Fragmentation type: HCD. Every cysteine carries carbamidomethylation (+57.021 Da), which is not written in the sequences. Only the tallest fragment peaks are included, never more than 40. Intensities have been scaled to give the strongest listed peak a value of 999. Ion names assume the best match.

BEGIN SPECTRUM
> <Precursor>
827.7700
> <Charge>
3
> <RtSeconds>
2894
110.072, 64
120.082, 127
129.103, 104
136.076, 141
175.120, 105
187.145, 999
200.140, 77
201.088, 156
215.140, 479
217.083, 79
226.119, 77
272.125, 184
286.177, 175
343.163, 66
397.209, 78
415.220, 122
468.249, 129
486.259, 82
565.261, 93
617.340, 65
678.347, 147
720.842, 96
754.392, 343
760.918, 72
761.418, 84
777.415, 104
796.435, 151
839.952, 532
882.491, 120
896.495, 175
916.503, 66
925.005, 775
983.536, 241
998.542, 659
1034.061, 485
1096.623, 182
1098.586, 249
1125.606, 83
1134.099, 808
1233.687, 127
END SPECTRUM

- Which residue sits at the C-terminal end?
  Arginine [R].

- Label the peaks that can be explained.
  y1 +R 175.120
y6 754.392
y7 +K 882.491
y8 +T 983.536
y9 +L 1096.623
y10 +H 1233.687
y10++ 617.340
y13++ +SSL 760.918
y14++ +A 796.435
y15++ +S 839.952
y16++ +I 896.495
y17++ +G 925.005
y18++ +F 998.542
y19++ +A 1034.061
y20++ +E 1098.586
y21++ +A 1134.099
b2 +TI 215.140
b3 +A 286.177
b4 +E 415.220
b5 +A 486.259
b4-H2O 397.209
b5-H2O 468.249
a2 187.145
int(AE) 201.088
int(AEA) 272.125
H immonium 110.072
F immonium 120.082
y13++ isotope 761.418

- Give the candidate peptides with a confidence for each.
  #1 TIAEAFGISASSLHLTKPTFFSR (0.90)